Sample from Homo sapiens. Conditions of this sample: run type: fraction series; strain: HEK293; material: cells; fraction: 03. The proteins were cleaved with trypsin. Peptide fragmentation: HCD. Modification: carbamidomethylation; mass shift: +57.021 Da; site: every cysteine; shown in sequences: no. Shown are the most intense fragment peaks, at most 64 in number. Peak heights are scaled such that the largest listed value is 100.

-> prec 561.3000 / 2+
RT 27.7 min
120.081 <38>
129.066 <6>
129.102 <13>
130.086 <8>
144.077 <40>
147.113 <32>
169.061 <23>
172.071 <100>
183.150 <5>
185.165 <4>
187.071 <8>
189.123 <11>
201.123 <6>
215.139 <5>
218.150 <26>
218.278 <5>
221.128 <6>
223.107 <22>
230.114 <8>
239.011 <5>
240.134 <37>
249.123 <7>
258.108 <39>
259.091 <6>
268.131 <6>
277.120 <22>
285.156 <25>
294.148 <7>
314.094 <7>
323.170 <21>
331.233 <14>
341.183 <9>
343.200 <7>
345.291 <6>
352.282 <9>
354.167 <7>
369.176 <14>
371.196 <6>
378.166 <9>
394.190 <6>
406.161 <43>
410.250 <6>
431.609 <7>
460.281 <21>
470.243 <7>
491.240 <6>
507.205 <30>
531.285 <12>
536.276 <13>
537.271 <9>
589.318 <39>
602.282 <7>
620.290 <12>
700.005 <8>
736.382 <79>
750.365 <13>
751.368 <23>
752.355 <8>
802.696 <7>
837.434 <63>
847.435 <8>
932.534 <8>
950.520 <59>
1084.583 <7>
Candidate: [Carbamyl]-QLTFEEIAK
How sure: 0.90
PTMs: carbamylation on the N-terminus
Chemical formula: C50H80N12O17
Calculated mass: 1120.5764 Da
Mass error: +8.0 ppm
Share of listed intensity explained: 63%
Backbone bonds with an ion: 8 of 8
From protein: 26S proteasome non-ATPase regulatory subunit 13 (PSMD13, Q9UNM6)
Residues: 290-298
Protein's organism: Homo sapiens
Neutral mass: 1120.585 Da
Explained peaks:
m/z 147.113: y1
m/z 218.150: y2
m/z 331.233: y3
m/z 460.281: y4
m/z 589.318: y5
m/z 736.382: y6
m/z 837.434: y7
m/z 950.520: y8
m/z 172.071: b1
m/z 285.156: b2
m/z 129.102: y1-18
m/z 130.086: y1-17
m/z 201.123: y2-17
m/z 268.131: b2-17
m/z 369.176: b3-17
m/z 144.077: a1
m/z 215.139: int(LT)
m/z 221.128: int(TF-28)
m/z 249.123: int(TF)
m/z 259.091: int(EE)
m/z 277.120: int(FE)
m/z 378.166: int(TFE)
m/z 406.161: int(FEE)
m/z 507.205: int(TFEE)
m/z 120.081: imm F